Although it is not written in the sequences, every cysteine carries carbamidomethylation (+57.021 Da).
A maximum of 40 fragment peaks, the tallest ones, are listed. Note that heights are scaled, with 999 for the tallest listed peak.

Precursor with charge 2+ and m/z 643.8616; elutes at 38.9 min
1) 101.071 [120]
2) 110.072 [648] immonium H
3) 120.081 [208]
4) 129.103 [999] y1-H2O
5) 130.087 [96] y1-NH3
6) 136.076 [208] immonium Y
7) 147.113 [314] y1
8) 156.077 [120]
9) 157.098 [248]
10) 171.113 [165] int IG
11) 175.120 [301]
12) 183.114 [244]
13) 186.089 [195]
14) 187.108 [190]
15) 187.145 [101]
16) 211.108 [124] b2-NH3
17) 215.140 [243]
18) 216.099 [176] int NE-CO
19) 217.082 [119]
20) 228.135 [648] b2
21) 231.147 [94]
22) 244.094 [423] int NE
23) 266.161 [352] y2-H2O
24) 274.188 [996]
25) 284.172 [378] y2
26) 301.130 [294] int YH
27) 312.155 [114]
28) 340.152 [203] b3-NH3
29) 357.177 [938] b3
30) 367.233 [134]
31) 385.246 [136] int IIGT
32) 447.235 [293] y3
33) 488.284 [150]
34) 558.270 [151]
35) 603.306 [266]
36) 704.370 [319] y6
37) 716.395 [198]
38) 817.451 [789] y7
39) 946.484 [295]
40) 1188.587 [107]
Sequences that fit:
  INEIIGTVYHK: almost certain
Calculated mass: 1285.7030 Da
Precursor mass error: +4.4 ppm
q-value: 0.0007
Source protein: Putative threonine synthase (FUT82_09745, A0A0B7GSZ3)
Probable second peptide in the scan: VGGQETIDVDVR, 2+, precursor 644.33. Ions: 157.098 b2; 175.120 y1; 274.188 y2; 488.284 y4; 603.306 y5; 716.395 y6; 946.484 y8; 1188.587 y11

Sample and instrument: Recorded for this sample: material: cell pellet. Proteins were cut into peptides with trypsin. Mass spectrometer: Q Exactive.